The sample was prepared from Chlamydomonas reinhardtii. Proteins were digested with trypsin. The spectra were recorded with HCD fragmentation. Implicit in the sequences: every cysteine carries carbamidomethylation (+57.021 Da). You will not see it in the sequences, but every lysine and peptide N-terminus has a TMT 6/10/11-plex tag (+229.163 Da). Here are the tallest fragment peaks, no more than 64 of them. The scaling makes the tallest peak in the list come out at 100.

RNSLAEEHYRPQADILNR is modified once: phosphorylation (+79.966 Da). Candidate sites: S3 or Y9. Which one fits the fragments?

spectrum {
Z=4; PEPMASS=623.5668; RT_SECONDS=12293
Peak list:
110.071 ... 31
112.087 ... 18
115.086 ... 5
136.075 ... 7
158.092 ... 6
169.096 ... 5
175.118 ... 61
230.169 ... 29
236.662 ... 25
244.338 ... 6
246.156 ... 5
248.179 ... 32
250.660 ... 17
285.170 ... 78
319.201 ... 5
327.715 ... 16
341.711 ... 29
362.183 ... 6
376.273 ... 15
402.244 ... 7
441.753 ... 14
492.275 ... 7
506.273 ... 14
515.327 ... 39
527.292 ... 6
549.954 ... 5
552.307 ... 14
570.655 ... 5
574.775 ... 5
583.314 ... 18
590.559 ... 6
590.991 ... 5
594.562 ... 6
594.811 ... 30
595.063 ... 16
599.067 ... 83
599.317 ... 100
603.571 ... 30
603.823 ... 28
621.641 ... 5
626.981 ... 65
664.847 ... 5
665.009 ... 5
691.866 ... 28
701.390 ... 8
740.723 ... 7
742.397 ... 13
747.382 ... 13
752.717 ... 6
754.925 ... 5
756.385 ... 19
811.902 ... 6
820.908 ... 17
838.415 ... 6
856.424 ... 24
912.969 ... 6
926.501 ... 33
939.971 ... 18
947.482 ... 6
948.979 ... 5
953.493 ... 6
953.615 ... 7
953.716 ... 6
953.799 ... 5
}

The modification is placed on S3, which gives RNS[Phospho]LAEEHYRPQADILNR. When tested against y11²⁺ at 691.866, y12²⁺ at 756.385 and y14²⁺ at 856.424, the placement at S3 holds and the placement at Y9 does not.

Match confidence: confident, 99%
Fragment matches: 110.071 imm(H), 112.087 imm(R-NH3), 136.075 imm(Y), 158.092 y1-NH3, 175.118 y1, 230.169 tag ion, 250.660 b2²⁺, 285.170 b3-H3PO4²⁺, 341.711 b4-H3PO4²⁺, 402.244 y3, 441.753 b6-H3PO4²⁺, 506.273 b7-H3PO4²⁺, 515.327 y4, 599.067 precursor-H3PO4⁴⁺, 599.317 precursor-H3PO4⁴⁺+i, 691.866 y11²⁺, 701.390 y6, 747.382 y12-H2O²⁺, 756.385 y12²⁺, 811.902 y13-H2O²⁺, 820.908 y13²⁺, 856.424 y14²⁺, 912.969 y15²⁺, 926.501 y8, 939.971 b14-H3PO4²⁺, 947.482 y16-H3PO4²⁺